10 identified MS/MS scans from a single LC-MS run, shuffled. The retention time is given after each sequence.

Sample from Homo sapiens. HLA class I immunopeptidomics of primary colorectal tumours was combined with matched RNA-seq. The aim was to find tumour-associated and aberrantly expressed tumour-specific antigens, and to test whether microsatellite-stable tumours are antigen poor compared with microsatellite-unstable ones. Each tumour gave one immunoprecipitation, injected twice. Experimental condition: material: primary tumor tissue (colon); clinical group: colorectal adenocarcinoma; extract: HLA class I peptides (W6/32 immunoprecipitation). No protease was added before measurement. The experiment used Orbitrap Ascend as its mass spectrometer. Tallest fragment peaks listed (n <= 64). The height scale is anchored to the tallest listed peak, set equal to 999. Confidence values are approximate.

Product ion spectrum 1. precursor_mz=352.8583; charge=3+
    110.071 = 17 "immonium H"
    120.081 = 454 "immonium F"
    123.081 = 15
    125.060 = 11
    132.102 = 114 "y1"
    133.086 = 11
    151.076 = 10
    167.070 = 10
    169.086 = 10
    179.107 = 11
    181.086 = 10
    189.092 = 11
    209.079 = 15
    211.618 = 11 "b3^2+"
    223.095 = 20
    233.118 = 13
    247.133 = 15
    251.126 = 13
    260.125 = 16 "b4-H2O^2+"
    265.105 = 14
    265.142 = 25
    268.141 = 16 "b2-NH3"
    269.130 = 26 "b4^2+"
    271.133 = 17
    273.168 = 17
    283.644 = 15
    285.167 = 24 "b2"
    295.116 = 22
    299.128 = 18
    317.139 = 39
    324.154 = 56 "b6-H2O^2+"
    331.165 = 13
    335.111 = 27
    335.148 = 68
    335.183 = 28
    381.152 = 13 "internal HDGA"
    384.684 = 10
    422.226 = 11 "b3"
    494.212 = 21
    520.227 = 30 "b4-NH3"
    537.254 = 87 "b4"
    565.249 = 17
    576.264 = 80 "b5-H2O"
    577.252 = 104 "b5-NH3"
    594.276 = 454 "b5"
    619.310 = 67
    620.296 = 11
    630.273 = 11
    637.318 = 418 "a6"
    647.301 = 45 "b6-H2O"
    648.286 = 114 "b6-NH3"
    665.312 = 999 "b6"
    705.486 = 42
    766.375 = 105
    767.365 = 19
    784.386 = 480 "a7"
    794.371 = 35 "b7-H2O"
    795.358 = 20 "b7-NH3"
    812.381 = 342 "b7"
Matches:
- QRHDGAFLI, secure
RT (min): 64.3

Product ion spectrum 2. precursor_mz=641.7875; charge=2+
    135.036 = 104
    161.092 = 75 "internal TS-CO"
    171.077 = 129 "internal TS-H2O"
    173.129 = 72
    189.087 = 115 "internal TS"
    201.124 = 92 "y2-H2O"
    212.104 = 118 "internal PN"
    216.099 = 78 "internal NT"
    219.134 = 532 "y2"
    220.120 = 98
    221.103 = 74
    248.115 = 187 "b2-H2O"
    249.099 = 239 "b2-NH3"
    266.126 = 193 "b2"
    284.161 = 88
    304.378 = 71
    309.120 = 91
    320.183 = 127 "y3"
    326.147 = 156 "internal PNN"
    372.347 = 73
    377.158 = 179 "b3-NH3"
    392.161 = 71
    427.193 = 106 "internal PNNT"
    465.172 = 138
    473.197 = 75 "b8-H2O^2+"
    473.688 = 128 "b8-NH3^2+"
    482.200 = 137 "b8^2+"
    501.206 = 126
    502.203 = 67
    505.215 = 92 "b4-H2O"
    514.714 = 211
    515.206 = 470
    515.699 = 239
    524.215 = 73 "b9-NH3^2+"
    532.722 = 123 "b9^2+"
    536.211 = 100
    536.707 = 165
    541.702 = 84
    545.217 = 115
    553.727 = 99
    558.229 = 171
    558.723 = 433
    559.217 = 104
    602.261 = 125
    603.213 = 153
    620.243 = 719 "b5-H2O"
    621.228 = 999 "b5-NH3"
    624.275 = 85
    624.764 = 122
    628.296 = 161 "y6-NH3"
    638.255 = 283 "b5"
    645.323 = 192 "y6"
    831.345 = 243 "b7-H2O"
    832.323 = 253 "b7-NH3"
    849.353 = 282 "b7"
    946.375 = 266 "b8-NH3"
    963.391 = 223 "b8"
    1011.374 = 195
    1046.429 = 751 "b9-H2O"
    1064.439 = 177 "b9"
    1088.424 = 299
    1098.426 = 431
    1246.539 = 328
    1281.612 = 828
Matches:
- QHQEDPNNTSL, secure
RT (min): 27.0

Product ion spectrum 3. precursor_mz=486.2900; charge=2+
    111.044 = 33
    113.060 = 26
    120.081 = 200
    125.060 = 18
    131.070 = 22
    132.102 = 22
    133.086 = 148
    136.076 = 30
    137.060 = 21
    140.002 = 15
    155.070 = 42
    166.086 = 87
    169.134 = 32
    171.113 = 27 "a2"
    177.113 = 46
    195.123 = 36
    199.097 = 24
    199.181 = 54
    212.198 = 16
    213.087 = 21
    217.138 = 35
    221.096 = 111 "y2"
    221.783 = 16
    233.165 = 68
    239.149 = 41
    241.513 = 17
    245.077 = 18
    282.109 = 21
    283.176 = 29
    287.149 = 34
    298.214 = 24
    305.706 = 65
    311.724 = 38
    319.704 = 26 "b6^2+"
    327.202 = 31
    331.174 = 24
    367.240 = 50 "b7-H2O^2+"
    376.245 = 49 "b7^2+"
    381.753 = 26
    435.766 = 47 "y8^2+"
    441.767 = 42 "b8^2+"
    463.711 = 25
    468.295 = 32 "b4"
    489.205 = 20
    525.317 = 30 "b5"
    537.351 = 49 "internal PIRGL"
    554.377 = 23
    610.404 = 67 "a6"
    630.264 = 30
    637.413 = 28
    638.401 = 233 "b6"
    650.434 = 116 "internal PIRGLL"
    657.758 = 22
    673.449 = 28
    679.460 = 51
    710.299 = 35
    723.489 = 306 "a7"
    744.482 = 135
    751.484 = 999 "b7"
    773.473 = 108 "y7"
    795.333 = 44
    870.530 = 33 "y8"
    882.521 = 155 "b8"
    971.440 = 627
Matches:
- TPIRGLLMA, secure
RT (min): 80.0

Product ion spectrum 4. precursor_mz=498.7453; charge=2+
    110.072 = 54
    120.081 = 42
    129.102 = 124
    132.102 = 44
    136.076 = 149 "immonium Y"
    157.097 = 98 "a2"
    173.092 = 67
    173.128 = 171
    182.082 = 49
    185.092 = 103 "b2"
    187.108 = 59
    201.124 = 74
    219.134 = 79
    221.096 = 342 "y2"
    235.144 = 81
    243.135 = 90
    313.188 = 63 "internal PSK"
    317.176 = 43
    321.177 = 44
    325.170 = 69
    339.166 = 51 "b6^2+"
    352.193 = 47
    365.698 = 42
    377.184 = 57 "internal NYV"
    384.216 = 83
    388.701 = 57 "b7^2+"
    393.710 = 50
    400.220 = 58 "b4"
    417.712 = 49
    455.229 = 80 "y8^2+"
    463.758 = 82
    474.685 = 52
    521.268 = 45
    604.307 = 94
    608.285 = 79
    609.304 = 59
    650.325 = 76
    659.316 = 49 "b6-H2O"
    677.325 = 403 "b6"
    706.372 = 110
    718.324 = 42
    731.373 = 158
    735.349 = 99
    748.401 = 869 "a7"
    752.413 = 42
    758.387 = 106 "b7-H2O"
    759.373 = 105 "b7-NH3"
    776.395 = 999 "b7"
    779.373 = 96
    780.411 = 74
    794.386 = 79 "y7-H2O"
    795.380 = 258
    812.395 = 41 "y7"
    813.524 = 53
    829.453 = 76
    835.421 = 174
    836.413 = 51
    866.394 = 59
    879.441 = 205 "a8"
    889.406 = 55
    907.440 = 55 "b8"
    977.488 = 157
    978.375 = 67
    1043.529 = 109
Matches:
- SPSKNYVMA, secure
RT (min): 35.7

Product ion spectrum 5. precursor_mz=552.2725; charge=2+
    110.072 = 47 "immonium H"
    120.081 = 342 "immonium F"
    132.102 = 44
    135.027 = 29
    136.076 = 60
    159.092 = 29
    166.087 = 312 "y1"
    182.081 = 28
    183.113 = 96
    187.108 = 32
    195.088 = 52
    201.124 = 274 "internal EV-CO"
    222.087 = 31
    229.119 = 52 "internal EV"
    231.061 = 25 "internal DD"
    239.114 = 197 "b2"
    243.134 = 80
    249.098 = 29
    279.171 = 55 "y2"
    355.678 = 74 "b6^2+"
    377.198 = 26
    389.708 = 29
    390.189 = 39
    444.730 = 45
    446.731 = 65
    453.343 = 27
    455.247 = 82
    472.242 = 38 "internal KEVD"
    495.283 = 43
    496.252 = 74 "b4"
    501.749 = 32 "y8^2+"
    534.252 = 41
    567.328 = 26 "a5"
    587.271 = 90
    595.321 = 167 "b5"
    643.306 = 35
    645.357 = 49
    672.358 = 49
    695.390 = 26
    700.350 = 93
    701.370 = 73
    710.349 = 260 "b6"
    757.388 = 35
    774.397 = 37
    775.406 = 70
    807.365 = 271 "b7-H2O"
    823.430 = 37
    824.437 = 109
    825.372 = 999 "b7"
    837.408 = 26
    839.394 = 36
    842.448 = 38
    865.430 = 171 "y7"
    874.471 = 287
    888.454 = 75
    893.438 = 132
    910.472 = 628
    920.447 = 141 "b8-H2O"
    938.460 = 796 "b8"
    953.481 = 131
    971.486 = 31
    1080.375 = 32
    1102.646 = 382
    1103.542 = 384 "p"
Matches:
- THKEVDDLF, secure
RT (min): 61.2

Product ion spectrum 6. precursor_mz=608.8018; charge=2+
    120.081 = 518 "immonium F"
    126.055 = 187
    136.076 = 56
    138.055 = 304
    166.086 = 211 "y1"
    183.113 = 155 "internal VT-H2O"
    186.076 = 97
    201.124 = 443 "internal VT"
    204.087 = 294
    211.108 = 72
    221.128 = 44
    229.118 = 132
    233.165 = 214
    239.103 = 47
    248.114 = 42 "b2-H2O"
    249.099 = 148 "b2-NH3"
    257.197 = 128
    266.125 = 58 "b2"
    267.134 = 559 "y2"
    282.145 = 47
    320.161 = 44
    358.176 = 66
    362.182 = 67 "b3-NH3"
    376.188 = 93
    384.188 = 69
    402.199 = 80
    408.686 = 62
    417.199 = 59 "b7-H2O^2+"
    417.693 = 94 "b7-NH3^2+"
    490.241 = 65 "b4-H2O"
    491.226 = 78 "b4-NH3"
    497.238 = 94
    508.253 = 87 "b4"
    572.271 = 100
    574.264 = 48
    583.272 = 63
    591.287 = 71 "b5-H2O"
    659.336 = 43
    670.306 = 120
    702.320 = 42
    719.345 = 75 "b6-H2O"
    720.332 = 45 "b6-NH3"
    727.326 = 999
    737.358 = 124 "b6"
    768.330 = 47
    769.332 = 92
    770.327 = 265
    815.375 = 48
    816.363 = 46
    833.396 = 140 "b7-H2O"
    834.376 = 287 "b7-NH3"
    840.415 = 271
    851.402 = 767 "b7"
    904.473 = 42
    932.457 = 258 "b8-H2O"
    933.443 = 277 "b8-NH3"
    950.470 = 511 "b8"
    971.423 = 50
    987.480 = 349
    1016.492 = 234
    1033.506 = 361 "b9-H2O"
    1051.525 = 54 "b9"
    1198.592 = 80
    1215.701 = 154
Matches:
- QHLETQNVTF, secure
RT (min): 58.8

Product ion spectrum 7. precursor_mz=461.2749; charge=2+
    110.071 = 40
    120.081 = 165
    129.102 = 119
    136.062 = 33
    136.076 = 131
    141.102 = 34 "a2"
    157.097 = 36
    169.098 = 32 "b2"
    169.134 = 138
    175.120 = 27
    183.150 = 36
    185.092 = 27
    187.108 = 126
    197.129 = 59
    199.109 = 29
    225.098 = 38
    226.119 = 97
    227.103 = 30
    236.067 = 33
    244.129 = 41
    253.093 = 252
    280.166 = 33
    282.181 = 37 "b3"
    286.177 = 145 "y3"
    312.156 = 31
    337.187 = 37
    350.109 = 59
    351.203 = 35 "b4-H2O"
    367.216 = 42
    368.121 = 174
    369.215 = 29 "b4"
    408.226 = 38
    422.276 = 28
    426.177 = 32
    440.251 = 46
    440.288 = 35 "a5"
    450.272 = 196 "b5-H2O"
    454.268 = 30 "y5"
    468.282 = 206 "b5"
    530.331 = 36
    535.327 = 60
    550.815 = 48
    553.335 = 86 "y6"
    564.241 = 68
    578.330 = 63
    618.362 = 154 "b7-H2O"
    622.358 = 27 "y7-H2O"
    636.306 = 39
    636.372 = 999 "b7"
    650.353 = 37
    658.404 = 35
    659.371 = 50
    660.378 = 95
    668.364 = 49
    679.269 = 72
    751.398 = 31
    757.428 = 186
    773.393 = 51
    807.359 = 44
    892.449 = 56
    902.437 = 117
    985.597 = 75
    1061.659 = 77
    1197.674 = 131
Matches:
- APISVPAPVA, secure
RT (min): 70.4

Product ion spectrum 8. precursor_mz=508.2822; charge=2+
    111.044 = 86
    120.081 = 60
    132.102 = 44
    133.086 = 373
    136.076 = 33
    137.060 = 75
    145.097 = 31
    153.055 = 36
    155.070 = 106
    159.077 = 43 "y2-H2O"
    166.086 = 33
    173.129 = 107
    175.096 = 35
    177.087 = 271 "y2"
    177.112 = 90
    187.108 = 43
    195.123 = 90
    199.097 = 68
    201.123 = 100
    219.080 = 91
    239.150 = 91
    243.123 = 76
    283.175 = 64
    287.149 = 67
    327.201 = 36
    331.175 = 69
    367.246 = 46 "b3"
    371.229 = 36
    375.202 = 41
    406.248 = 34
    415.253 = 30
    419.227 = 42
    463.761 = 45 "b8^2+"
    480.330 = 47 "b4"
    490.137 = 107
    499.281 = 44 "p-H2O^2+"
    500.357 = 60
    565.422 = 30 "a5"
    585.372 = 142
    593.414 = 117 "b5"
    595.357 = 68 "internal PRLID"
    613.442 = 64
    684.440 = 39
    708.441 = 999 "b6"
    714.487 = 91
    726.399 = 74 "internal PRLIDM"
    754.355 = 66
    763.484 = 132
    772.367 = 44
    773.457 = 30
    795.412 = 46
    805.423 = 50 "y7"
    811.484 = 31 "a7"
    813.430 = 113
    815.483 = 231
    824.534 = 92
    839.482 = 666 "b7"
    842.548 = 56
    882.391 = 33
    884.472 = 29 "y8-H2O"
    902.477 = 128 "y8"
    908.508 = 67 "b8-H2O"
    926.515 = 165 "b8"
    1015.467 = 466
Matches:
- LPRLIDMSA, secure
Likely also present: TAQTLVRIL [z=2] - y1 132.102, y4 500.357, y5 613.442, y6 714.487, y7 842.548
RT (min): 83.6

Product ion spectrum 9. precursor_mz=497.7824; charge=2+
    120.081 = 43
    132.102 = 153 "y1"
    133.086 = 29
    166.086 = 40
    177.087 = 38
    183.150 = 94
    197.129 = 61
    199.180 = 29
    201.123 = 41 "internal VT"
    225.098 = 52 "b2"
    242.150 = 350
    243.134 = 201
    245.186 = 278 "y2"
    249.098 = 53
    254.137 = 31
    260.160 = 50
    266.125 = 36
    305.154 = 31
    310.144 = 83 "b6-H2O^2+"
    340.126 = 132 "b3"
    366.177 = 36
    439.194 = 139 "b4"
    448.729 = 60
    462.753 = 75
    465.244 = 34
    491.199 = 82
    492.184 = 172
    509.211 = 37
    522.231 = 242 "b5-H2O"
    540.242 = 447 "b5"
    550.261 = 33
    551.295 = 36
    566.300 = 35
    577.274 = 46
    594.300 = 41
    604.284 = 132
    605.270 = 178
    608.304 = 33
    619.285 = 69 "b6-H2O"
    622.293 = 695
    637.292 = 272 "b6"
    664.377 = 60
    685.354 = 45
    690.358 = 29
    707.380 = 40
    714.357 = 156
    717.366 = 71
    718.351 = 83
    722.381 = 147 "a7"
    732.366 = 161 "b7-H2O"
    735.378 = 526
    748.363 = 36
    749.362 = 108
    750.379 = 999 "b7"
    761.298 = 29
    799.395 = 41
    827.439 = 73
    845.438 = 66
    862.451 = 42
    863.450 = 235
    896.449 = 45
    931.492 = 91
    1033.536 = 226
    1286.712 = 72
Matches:
- SHDVTPIIL, secure
RT (min): 78.4

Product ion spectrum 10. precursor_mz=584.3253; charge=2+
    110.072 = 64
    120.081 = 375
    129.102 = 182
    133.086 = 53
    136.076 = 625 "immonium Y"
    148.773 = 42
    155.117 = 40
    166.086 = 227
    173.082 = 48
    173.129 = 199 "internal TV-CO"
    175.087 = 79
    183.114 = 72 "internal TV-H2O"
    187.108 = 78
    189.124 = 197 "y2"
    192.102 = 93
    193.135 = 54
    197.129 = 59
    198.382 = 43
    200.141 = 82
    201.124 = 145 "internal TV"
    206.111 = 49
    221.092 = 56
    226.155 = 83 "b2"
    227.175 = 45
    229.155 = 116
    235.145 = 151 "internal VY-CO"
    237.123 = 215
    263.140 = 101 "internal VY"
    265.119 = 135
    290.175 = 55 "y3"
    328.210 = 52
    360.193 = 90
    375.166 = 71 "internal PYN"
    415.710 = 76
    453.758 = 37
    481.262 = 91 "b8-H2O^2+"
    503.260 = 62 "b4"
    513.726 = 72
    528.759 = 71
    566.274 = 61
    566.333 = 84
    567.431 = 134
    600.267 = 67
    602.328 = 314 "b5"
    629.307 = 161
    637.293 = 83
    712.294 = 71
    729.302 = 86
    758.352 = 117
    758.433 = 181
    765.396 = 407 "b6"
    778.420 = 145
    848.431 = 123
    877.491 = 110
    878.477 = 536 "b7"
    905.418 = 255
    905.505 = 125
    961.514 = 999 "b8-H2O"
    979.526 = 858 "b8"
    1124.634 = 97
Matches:
- KPYNVYITVA, secure
RT (min): 71.8